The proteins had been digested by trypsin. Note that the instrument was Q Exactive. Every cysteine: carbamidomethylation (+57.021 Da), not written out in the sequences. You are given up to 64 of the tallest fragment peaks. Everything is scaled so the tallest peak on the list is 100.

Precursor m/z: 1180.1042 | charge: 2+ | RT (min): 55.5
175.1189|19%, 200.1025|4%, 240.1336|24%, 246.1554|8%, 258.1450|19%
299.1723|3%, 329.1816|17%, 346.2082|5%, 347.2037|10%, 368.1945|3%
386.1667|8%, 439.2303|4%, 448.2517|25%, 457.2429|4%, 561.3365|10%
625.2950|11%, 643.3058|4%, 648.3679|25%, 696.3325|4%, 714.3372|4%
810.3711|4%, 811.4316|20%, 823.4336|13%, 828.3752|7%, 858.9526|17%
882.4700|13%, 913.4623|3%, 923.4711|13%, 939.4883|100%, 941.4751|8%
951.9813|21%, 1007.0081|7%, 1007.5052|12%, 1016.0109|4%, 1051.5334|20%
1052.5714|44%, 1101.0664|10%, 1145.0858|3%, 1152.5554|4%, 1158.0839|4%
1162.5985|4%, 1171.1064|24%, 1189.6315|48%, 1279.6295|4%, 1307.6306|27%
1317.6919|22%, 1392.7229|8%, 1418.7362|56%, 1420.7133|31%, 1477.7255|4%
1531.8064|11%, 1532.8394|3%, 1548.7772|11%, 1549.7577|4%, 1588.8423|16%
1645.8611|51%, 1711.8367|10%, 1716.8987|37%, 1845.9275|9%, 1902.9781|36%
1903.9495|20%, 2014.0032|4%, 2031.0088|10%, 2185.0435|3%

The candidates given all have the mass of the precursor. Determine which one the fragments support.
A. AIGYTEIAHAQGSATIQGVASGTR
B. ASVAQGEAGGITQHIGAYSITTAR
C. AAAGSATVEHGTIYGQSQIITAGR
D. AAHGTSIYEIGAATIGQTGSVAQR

Candidate B. How many b and y ions does each candidate match? 1 for A, 40 for B, 1 for C and 1 for D.

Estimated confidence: 99%
What each peak is:
y9 939.4883
y13 1418.7362
y16 1645.8611
y11 1189.6315
y10 1052.5714
y17 1716.8987
y19 1902.9781
b15 1420.7133
b14 1307.6306
y4 448.2517
y6 648.3679
b3-H2O 240.1336
p-H2O^2 1171.1064
y12 1317.6919
y19^2 951.9813
y7 811.4316
y21^2 1051.5334
y1 175.1189
b3 258.1450
y17^2 858.9526
b4 329.1816
y15 1588.8423
y8 882.4700
y18^2 923.4711
y16^2 823.4336
y20-NH3^2 1007.5052
b7-H2O 625.2950
y14 1531.8064
b17 1548.7772
b18 1711.8367
y3 347.2037
y20 2031.0088
y5 561.3365
y22^2 1101.0664
y18 1845.9275
int(AQGE) 386.1667
a15 1392.7229
b11 941.4751
y2 246.1554
b21^2 1007.0081
b10 828.3752
b8-H2O 696.3325
a14 1279.6295
b13-H2O 1152.5554
y20-NH3 2014.0032
b7 643.3058
y20^2 1016.0109
b5 457.2429
int(AQ) 200.1025
b10-H2O 810.3711
b16 1477.7255
b8 714.3372
b5-H2O 439.2303
int(VAQ) 299.1723